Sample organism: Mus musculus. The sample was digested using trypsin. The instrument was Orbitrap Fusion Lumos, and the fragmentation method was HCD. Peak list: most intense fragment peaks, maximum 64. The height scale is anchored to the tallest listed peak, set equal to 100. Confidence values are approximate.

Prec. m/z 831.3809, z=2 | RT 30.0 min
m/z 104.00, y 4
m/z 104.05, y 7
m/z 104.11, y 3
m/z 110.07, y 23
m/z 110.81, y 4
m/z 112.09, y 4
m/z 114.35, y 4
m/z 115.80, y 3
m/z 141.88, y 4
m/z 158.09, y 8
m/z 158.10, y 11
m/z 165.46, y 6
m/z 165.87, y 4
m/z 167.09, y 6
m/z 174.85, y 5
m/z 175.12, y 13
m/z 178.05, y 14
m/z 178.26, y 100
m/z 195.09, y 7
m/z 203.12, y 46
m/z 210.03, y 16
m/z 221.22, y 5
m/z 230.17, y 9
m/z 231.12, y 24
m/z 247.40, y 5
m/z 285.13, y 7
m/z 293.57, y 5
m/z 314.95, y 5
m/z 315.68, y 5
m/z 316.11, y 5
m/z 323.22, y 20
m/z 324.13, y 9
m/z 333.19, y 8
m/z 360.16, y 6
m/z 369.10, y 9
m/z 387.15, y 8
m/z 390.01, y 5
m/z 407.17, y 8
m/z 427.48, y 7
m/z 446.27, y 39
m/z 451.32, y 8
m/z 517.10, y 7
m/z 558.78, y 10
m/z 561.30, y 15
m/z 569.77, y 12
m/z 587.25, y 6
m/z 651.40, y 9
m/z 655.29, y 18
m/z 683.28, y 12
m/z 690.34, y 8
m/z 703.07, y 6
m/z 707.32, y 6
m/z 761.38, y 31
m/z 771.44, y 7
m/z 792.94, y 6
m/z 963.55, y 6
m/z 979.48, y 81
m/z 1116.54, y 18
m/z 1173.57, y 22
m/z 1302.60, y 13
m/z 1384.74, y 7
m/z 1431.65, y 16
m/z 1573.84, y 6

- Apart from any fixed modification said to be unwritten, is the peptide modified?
  Modifications to report: none.

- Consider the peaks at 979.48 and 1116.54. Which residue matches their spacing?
  They sit 137.06 apart, and that matches histidine (H) (residue mass 137.06).

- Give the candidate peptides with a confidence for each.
  MVEEGHFAAEDIASR
Probability correct: 99%

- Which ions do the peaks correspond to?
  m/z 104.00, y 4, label ?
m/z 104.05, y 7, label immonium M
m/z 104.11, y 3, label ?
m/z 110.07, y 23, label immonium H
m/z 110.81, y 4, label ?
m/z 112.09, y 4, label immonium R-NH3
m/z 114.35, y 4, label ?
m/z 115.80, y 3, label ?
m/z 141.88, y 4, label ?
m/z 158.09, y 8, label y1-NH3
m/z 158.10, y 11, label ?
m/z 165.46, y 6, label ?
m/z 165.87, y 4, label ?
m/z 167.09, y 6, label internal GH-CO
m/z 174.85, y 5, label ?
m/z 175.12, y 13, label y1
m/z 178.05, y 14, label ?
m/z 178.26, y 100, label ?
m/z 195.09, y 7, label internal GH
m/z 203.12, y 46, label a2
m/z 210.03, y 16, label ?
m/z 221.22, y 5, label ?
m/z 230.17, y 9, label ?
m/z 231.12, y 24, label b2
m/z 247.40, y 5, label ?
m/z 285.13, y 7, label internal HF
m/z 293.57, y 5, label ?
m/z 314.95, y 5, label ?
m/z 315.68, y 5, label ?
m/z 316.11, y 5, label internal EEG
m/z 323.22, y 20, label ?
m/z 324.13, y 9, label internal EGH
m/z 333.19, y 8, label y3
m/z 360.16, y 6, label b3
m/z 369.10, y 9, label ?
m/z 387.15, y 8, label internal AAED
m/z 390.01, y 5, label ?
m/z 407.17, y 8, label ?
m/z 427.48, y 7, label ?
m/z 446.27, y 39, label y4
m/z 451.32, y 8, label ?
m/z 517.10, y 7, label ?
m/z 558.78, y 10, label y10++
m/z 561.30, y 15, label y5
m/z 569.77, y 12, label ?
m/z 587.25, y 6, label ?
m/z 651.40, y 9, label ?
m/z 655.29, y 18, label a6
m/z 683.28, y 12, label b6
m/z 690.34, y 8, label y6
m/z 703.07, y 6, label ?
m/z 707.32, y 6, label y13-H2O++
m/z 761.38, y 31, label y7
m/z 771.44, y 7, label ?
m/z 792.94, y 6, label ?
m/z 963.55, y 6, label ?
m/z 979.48, y 81, label y9
m/z 1116.54, y 18, label y10
m/z 1173.57, y 22, label y11
m/z 1302.60, y 13, label y12
m/z 1384.74, y 7, label ?
m/z 1431.65, y 16, label y13
m/z 1573.84, y 6, label ?

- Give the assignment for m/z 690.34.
  The peak at m/z 690.34 is y6: the last 6 residues (EDIASR), charge 1+.